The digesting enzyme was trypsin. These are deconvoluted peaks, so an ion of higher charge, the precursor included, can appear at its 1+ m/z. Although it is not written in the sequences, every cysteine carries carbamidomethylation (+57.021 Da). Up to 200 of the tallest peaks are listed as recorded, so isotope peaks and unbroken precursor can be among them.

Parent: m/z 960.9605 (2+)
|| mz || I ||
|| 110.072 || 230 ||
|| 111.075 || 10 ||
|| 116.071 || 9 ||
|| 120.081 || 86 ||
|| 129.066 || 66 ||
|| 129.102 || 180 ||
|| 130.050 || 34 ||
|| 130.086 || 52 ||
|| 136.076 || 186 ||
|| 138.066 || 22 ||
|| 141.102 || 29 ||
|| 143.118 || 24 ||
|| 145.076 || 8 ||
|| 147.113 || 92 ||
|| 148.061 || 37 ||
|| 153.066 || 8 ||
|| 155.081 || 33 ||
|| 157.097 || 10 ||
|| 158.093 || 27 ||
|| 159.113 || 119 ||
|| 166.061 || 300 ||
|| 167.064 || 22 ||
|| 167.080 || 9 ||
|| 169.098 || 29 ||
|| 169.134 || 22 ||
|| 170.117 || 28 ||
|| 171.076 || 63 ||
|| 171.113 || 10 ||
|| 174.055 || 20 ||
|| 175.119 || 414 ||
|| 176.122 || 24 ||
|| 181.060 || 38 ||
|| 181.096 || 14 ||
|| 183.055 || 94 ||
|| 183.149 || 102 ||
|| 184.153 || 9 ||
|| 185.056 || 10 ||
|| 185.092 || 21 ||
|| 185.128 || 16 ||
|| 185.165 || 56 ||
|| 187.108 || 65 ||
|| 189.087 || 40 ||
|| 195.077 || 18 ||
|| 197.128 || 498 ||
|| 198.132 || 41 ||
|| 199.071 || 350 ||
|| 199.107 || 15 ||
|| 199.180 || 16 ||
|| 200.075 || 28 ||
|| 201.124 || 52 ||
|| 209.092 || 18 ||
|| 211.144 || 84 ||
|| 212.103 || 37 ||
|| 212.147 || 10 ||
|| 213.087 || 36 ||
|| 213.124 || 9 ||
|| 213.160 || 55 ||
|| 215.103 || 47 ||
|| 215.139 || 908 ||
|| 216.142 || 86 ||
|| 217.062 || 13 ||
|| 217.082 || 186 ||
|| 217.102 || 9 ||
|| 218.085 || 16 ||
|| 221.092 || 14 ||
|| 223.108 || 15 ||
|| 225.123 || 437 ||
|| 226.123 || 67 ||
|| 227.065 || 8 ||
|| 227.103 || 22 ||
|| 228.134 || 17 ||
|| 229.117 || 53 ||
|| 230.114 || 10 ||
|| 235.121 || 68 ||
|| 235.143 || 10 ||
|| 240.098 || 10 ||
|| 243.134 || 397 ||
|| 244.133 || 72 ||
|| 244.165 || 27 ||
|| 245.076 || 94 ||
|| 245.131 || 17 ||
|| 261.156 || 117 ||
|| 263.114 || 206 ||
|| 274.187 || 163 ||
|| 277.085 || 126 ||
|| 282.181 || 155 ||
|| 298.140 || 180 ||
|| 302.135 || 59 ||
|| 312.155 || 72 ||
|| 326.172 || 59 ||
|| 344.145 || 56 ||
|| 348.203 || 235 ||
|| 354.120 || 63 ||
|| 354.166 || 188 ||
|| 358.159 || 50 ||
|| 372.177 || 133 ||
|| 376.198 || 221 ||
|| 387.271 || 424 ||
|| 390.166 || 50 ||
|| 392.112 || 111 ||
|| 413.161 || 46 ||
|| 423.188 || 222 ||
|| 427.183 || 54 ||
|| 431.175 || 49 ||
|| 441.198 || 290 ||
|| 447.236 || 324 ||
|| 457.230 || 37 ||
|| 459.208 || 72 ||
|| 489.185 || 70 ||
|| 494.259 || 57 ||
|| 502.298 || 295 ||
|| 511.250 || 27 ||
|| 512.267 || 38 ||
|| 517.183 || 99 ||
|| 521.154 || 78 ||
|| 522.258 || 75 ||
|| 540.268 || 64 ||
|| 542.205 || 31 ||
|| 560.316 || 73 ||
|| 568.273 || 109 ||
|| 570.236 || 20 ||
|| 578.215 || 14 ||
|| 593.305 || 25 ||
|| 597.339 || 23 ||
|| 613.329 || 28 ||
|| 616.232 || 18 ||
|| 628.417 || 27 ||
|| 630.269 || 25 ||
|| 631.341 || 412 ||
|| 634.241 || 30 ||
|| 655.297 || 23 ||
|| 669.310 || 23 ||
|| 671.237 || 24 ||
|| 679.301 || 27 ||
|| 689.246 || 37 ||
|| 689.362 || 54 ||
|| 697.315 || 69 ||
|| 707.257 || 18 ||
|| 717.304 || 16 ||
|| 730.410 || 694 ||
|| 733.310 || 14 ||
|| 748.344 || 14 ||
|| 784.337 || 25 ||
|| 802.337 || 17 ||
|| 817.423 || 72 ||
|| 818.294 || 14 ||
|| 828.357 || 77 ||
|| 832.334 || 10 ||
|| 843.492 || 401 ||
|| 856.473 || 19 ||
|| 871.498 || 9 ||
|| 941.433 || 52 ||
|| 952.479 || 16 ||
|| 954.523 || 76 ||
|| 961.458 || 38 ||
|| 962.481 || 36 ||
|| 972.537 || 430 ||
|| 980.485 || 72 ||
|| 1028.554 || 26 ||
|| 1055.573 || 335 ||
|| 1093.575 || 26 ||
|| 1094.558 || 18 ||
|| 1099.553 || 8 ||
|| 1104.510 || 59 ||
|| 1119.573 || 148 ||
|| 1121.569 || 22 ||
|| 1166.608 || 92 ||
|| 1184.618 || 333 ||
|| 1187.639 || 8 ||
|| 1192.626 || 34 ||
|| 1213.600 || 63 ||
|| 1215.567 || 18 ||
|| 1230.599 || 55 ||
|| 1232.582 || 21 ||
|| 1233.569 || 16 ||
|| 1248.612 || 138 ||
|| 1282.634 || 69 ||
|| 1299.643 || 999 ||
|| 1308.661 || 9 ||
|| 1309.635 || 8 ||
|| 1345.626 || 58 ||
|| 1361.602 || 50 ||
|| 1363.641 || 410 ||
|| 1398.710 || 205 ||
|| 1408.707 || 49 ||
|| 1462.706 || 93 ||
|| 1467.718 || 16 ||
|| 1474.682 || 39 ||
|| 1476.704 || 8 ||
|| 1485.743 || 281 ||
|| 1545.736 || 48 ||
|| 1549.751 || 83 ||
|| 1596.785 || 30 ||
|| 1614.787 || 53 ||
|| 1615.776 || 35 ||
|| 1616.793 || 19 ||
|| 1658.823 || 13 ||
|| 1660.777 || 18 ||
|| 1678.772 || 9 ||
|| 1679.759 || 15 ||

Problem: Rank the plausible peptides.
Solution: EIESVDEM[Oxidation]EIVEDIVR (high)

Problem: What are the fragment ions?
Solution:
1299.643 y_11-CH4SO
215.139 a_2
730.410 y_6
225.123 b_2-H2O
972.537 y_8
387.271 y_3
175.119 y_1
631.341 y_5
1363.641 y_11
843.492 y_7
243.134 b_2
199.071 internal ES-H2O
1055.573 y_9-CH4SO
1184.618 y_10-CH4SO
502.298 y_4
441.198 b_4-H2O
1485.743 y_13-CH4SO
1398.710 y_12-CH4SO
354.166 b_3-H2O
217.082 internal ES
274.187 y_2
1119.573 y_9
1248.612 y_10
372.177 b_3
277.085 internal EM[Oxidation]
159.113 internal SV-CO
392.112 internal DEM[Oxidation]
245.076 internal DE
1462.706 y_12
216.142 a_2+i
1549.751 y_13
521.154 internal DEM[Oxidation]E
954.523 y_8-H2O
459.208 b_4
187.108 internal SV
540.268 b_5-H2O
302.135 internal SVD
1345.626 y_11-H2O
185.165 internal IV-CO
344.145 internal VDE
1230.599 y_10-H2O
213.160 internal IV
1614.787 y_14-CH4SO
229.117 internal VE
201.124 internal VE-CO
390.166 internal M[Oxidation]EI
358.159 internal EDI
431.175 internal ESVD
215.103 internal VD
189.087 internal ES-CO
457.230 internal IVED
169.098 internal SV-H2O
200.075 internal ES-H2O+i
613.329 y_5-H2O
158.093 y_1-NH3
784.337 b_7-H2O
176.122 y_1+i
655.297 b_6-H2O
1660.777 y_14-H2O
218.085 internal ES+i
1678.772 y_14
227.065 internal DE-H2O

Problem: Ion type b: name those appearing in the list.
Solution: b2, b3 and b4.